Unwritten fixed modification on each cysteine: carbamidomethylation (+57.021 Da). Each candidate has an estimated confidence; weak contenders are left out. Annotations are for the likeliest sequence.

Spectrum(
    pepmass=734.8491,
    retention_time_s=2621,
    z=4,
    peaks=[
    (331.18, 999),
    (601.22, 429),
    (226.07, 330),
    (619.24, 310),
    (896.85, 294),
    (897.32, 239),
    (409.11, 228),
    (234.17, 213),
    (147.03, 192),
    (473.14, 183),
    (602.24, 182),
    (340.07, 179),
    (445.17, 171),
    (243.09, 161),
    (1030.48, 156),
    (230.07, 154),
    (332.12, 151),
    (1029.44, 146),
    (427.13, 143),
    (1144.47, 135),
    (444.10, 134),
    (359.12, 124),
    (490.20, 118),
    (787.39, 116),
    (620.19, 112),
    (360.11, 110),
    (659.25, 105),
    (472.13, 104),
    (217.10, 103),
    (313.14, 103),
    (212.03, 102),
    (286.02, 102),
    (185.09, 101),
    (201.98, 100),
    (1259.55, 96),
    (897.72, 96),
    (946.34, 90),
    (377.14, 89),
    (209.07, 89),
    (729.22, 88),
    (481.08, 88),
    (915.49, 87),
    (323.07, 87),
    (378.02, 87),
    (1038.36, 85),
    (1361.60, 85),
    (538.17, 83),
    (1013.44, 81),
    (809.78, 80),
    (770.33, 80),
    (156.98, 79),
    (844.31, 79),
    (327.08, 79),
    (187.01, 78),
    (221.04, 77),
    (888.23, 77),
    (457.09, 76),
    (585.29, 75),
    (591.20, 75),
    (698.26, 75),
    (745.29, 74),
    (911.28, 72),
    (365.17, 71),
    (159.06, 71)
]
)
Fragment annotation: y1 (147.03); y2 (234.17); y3 (331.18); y4 (444.10); y6 (659.25); y7 (787.39); y8 (915.49); y9 (1029.44); y11 (1259.55); y13^2+ (745.29); y14^2+ (809.78); y17^2+ (946.34); b2 (230.07); b3 (377.14); b4 (490.20); b5 (619.24); b7 (844.31); y2-NH3 (217.10); y3-H2O (313.14); y7-NH3 (770.33); b2-H2O (212.03); b3-H2O (359.12); b4-H2O (472.13); b4-NH3 (473.14); b5-H2O (601.22); a2 (201.98); a5 (591.20); y16^2+ or b16^2+ (896.85); b10 or y10 (1144.47); b5 isotope (620.19)
Matches: {"QTFLEPQNSVSSEETDDNKQNTLPSK": "99%"}
Modifications: none | Molecular formula: C122H194N34O50 | Calculated mass: 2935.3683 Da | Error: -0.3 ppm | Precursor neutral mass: 2935.367 Da | Order taken from the database: Q1-T2, P6-Q7, N8-S9, V10-S12, E14-T15, N21-T22

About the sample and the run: Proteins were cut into peptides with trypsin. Fragmentation: HCD. Fragment m/z values are accurate only to about 0.5.